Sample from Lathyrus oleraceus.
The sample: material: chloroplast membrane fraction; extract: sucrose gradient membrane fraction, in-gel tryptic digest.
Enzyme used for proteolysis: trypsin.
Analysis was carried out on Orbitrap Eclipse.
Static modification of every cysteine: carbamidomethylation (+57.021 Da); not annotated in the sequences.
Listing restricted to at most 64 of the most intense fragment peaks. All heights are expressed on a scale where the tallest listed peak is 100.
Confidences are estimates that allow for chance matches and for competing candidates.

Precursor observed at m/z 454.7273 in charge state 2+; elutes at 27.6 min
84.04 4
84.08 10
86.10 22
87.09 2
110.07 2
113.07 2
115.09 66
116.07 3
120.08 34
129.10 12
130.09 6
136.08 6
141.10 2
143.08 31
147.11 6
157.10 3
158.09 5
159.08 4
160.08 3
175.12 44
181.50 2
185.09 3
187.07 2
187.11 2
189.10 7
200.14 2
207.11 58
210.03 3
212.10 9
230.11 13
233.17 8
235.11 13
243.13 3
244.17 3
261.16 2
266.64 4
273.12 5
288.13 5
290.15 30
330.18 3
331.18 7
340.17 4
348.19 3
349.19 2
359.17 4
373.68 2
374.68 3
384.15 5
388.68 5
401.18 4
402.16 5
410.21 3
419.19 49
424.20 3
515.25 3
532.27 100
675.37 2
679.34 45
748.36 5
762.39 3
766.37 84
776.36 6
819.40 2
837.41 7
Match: AASFIEDR (almost certain, 99%)
Calculated monoisotopic mass: 907.4399 Da
Share of listed intensity explained: 85%
Cleavages seen: 7 of 7
Protein match: K(+) efflux antiporter 3 (KIW84_072687, A0A9D4VLY1)
Residues: 497-504
Explained peaks: 84.04 Imm-E-H2O, 86.10 Imm-L/I, 115.09 a2, 120.08 Imm-F, 143.08 b2, 158.09 y1-NH3, 159.08 internal AS, 175.12 y1, 207.11 internal SF-CO, 212.10 b3-H2O, 230.11 b3, 233.17 internal FI-CO, 235.11 internal SF, 243.13 internal IE, 261.16 internal FI, 266.64 y4++, 273.12 y2-NH3, 290.15 y2, 330.18 internal SFI-H2O, 340.17 y5++, 348.19 internal SFI, 359.17 b4-H2O, 374.68 y6-H2O++, 401.18 y3-H2O, 402.16 y3-NH3, 410.21 y7-H2O++, 419.19 y3, 515.25 y4-NH3, 532.27 y4, 679.34 y5, 748.36 y6-H2O, 766.37 y6, 819.40 y7-H2O, 837.41 y7